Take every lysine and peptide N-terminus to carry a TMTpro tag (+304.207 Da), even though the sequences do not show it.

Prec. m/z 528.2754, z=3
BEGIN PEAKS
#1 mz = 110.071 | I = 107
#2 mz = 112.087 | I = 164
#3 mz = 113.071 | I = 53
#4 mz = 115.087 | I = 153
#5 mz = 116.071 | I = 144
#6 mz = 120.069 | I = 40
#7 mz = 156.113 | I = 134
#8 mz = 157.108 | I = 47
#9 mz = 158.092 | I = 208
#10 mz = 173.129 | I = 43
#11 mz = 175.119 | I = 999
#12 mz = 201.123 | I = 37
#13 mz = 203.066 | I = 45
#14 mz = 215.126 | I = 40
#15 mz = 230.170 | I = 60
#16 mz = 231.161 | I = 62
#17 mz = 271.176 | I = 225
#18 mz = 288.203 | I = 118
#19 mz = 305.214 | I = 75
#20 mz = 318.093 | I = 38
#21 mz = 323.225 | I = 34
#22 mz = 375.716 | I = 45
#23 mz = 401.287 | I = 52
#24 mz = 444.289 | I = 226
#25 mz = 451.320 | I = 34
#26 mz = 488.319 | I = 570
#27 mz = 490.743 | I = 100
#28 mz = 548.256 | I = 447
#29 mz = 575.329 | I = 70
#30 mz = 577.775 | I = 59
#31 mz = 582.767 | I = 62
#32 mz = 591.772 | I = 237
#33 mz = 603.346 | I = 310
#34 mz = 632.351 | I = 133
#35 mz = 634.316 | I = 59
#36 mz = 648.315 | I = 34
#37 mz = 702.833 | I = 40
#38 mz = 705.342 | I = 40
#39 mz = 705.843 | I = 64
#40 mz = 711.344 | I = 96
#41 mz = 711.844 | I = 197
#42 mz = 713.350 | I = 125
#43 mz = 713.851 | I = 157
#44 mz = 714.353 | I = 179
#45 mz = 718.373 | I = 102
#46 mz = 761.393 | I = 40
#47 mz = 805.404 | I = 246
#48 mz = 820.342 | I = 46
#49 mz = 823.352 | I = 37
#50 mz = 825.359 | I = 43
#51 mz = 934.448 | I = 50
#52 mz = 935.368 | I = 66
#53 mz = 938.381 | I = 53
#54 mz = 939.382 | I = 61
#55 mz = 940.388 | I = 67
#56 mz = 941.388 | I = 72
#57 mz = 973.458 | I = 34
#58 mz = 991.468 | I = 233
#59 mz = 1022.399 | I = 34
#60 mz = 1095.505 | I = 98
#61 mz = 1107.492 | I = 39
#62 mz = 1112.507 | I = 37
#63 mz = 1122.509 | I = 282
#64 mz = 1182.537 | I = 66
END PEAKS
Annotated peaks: y1 +R at 175.119 | y2 +L at 288.203 | y3 +I at 401.287 | y4 +S at 488.319 | y5 +D at 603.346 | y6 +D at 718.373 | y7 +S at 805.404 | y8 +E at 934.448 | y9 +G at 991.468 | y10 +M at 1122.509 | b1 2+ +R at 231.161 | b6 2+ at 490.743 | b7 +D at 1095.505 | b7 2+ at 548.256 | b8 +S at 1182.537 | b8 2+ at 591.772 | b9 2+ +I at 648.315 | y1-H2O at 157.108 | y1-NH3 at 158.092 | y2-NH3 at 271.176 | y9-H2O at 973.458 | b2-NH3 at 575.329 | b3-NH3 at 632.351 | b4-NH3 at 761.393 | b8-H2O 2+ at 582.767 | internal SI-CO at 173.129 | internal SI at 201.123 | internal SD at 203.066 | internal SDD at 318.093 | imm R-NH3 at 112.087 | tag ion at 305.214
Putative IDs:
* RMGESDDSILR	high, 99%
PTMs: only the fixed ones; Molecular formula: C58[13C]7H112N18[15N]2O23S; Precursor mass error: -3.9 ppm; Backbone bonds with an ion: 10 of 10; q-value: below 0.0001; Protein's organism: Homo sapiens; Neutral mass: 1581.804 Da; Order taken from the database: none

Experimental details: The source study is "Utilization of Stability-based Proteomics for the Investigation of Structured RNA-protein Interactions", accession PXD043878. Sample origin: Homo sapiens. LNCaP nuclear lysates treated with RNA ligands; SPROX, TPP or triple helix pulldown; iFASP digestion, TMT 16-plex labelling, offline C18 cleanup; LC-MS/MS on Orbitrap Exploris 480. For digestion, trypsin was used. Acquired on Orbitrap Exploris 480 with HCD.